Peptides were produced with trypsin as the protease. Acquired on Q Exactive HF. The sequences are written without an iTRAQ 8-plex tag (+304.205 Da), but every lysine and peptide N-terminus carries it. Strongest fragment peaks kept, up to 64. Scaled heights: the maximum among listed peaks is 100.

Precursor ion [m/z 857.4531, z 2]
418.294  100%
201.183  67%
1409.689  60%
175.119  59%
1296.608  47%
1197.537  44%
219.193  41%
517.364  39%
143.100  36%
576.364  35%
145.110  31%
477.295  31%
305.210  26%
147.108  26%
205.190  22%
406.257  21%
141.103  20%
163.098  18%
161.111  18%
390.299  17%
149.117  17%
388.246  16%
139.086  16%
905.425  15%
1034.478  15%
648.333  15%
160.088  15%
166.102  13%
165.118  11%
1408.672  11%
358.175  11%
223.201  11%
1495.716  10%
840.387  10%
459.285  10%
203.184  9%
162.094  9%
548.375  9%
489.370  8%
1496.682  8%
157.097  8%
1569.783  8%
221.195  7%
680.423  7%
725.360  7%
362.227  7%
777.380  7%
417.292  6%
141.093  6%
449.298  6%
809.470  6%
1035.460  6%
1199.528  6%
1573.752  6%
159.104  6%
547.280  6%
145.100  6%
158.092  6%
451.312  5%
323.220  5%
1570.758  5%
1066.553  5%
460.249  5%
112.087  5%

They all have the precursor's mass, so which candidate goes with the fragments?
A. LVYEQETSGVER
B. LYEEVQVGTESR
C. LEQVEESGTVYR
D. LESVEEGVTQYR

Pick A, LVYEQETSGVER. The b and y ion matches total 14 for A, 5 for B, 3 for C and 3 for D.

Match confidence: 0.99
Fragment assignments:
m/z 112.087: immonium R-NH3
m/z 158.092: y1-NH3
m/z 175.119: y1
m/z 305.210: tag ion
m/z 390.299: a1
m/z 418.294: b1
m/z 460.249: y4
m/z 489.370: a2
m/z 517.364: b2
m/z 547.280: y5
m/z 648.333: y6
m/z 680.423: b3
m/z 777.380: y7
m/z 809.470: b4
m/z 905.425: y8
m/z 1034.478: y9
m/z 1066.553: b6
m/z 1197.537: y10
m/z 1296.608: y11